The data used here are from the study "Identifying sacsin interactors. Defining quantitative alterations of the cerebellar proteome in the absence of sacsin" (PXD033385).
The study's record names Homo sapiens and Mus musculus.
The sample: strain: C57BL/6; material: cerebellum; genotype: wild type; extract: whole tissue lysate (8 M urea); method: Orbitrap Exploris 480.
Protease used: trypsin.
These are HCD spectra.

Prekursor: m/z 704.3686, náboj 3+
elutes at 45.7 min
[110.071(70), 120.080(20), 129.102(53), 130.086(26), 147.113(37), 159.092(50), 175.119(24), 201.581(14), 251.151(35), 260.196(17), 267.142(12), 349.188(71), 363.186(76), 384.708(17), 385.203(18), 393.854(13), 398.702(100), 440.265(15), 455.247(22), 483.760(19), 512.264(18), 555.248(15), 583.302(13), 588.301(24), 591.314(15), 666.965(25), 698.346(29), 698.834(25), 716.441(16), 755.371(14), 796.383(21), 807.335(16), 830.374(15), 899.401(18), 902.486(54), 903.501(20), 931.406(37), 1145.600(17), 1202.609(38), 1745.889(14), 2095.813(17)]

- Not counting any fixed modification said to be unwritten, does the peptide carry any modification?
  No reportable modification.

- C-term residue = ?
  K (lysine).

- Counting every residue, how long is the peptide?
  Peptide length = 18 residues.

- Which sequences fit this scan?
  FRHFHALGGWGELQNTIK
Reliability: 0.99

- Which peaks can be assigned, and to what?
  m/z 110.071: H immonium
m/z 120.080: F immonium
m/z 129.102: y1-H2O
m/z 130.086: y1-NH3
m/z 147.113: y1
m/z 159.092: W immonium
m/z 260.196: y2
m/z 363.186: b5 2+
m/z 398.702: b6 2+
m/z 455.247: b7 2+
m/z 483.760: b8 2+
m/z 512.264: b9 2+
m/z 588.301: b4
m/z 698.346: b12 2+
m/z 716.441: y6
m/z 902.486: y8
m/z 1145.600: y10
m/z 1202.609: y11